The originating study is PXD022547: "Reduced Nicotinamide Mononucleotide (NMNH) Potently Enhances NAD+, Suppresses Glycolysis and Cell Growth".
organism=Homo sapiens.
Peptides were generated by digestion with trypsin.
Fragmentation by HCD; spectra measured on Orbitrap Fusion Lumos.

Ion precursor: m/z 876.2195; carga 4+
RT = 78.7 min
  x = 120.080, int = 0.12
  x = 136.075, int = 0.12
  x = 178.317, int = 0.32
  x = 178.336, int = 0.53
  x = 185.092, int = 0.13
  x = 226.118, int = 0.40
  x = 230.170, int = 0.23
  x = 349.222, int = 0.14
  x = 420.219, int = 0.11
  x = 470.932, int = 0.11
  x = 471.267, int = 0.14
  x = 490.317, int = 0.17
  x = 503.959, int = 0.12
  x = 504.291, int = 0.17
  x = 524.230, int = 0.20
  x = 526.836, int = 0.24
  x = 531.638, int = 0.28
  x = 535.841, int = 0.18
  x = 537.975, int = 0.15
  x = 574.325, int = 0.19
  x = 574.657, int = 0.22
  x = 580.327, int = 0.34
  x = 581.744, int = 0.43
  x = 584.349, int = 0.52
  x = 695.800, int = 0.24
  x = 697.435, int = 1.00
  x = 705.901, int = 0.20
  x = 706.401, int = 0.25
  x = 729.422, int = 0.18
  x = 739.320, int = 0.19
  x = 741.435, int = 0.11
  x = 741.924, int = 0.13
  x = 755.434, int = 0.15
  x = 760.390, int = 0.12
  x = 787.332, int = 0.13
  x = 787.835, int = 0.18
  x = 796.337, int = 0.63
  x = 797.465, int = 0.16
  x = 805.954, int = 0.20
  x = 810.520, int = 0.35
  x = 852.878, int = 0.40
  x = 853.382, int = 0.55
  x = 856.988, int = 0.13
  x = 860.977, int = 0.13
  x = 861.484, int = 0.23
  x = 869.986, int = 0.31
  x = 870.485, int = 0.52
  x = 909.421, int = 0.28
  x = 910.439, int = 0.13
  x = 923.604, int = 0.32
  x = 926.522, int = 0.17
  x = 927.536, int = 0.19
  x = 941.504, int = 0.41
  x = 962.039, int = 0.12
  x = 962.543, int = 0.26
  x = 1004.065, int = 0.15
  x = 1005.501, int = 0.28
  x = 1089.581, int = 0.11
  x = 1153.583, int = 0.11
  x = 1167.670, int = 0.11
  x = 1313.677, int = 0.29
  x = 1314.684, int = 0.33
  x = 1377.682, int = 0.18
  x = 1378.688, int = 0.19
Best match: [+229.1629]-GTLK[+229.1629]GHN[+0.9840]GWVTQIATTPQFPDM[+15.9949]ILSASR, probability 85% or anything else, probability 15%
Formula: C150[13C]8H251N39[15N]2O46S; Theoretical neutral mass: 3500.8492 Da; Share of listed intensity explained: 43%; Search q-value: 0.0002
Assignments: 420.219 -> y4, 1005.501 -> y9, 1377.682 -> y12, 526.836 -> b6(2+), 1167.670 -> b7, 584.349 -> b7(2+), 705.901 -> b9(2+), 470.932 -> b9(3+), 755.434 -> b10(2+), 503.959 -> b10(3+), 805.954 -> b11(2+), 869.986 -> b12(2+), 580.327 -> b12(3+), 926.522 -> b13(2+), 962.039 -> b14(2+), 729.422 -> y7-CH4SO, 941.504 -> y9-CH4SO, 1313.677 -> y12-CH4SO, 860.977 -> b12-H2O(2+), 861.484 -> b12-NH3(2+), 1004.065 -> b15-NH3(2+), 120.080 -> immonium F, 230.170 -> cleaved tag, 471.267 -> b9(3+) M+1, 504.291 -> b10(3+) M+1, 706.401 -> b9(2+) M+1, 870.485 -> b12(2+) M+1, 962.543 -> b14(2+) M+1, 1314.684 -> y12-CH4SO M+1, 1378.688 -> y12 M+1